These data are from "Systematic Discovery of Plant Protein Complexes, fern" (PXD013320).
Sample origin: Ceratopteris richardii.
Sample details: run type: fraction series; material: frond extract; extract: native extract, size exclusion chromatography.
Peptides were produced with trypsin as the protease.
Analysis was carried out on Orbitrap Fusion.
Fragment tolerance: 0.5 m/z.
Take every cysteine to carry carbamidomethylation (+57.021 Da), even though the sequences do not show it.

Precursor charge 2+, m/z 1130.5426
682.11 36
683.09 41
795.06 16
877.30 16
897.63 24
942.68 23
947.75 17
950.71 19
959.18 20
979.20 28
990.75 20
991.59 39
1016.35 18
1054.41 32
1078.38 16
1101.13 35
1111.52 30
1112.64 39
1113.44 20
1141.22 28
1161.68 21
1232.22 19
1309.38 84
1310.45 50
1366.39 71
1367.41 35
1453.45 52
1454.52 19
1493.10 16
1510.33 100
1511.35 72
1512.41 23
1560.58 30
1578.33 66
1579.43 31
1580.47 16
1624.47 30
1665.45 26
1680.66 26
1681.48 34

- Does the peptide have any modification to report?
  No modification to report.

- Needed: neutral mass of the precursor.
  2259.071 Da, obtained as 2 × (m/z − 1.00728).

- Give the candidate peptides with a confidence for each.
  DGMYLGLGSGPASSTAISYVGEK [confident, 99%]

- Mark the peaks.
  682.11 = y6 | 795.06 = y7 | 897.63 = y19^2+ | 979.20 = y20^2+ | 1054.41 = y10 | 1141.22 = y11 | 1309.38 = y13 | 1310.45 = y13 M+1 | 1366.39 = y14 | 1367.41 = y14 M+1 | 1453.45 = y15 | 1454.52 = y15 M+1 | 1510.33 = y16 | 1511.35 = y16 M+1 | 1578.33 = b17 | 1579.43 = b17 M+1 | 1665.45 = b18 | 1680.66 = y18

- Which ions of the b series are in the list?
  b17 and b18.

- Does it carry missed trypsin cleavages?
  No missed sites.

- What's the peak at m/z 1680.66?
  The peak at m/z 1680.66 belongs to y18, i.e. the last 18 residues (GLGSGPASSTAISYVGEK), charge 1+.